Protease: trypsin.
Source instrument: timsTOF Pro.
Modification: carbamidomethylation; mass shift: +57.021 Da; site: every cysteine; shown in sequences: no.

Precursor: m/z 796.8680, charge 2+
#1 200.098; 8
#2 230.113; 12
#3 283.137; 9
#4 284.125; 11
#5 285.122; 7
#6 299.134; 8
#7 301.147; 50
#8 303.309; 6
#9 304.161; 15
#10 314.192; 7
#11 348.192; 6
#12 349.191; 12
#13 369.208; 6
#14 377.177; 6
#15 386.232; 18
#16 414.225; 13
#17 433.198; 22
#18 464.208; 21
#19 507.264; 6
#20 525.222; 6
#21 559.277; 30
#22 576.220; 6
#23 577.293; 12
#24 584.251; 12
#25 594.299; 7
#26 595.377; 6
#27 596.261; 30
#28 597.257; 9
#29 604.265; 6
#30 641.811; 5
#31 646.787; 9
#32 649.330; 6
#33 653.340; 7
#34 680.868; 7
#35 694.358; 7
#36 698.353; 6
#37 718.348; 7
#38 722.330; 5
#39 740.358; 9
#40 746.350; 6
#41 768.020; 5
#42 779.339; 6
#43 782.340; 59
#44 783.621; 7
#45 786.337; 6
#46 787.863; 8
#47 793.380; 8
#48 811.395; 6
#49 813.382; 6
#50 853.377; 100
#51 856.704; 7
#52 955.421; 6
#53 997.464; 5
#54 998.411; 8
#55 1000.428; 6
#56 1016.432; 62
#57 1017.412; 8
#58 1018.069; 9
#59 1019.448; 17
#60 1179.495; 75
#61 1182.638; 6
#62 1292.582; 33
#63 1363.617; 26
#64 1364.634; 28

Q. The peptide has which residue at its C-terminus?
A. Arginine, symbol R.

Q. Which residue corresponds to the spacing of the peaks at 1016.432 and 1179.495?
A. The step is 163.063; tyrosine (Y) has residue mass 163.063 and matches it.

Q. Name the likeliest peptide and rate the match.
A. TQAIYYAWYEER
Probability: 99%
Close rivals: n/a

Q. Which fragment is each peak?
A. 304.161 (y2 +ER); 433.198 (y3 +E); 596.261 (y4 +Y); 782.340 (y5 +W); 853.377 (y6 +A); 1016.432 (y7 +Y); 1179.495 (y8 +Y); 1292.582 (y9 +I); 646.787 (y9^2); 1363.617 (y10 +A); 746.350 (y11^2 +Q); 230.113 (b2 +TQ); 301.147 (b3 +A); 414.225 (b4 +I); 577.293 (b5 +Y); 740.358 (b6 +Y); 811.395 (b7 +A); 997.464 (b8 +W); 998.411 (y7-H2O); 283.137 (b3-H2O); 284.125 (b3-NH3); 559.277 (b5-H2O); 722.330 (b6-H2O); 793.380 (b7-H2O); 787.863 (p-H2O^2)

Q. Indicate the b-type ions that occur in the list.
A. b2, b3, b4, b5, b6, b7 and b8.

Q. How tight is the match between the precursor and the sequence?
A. Computed m/z 796.8726, giving -5.8 ppm error.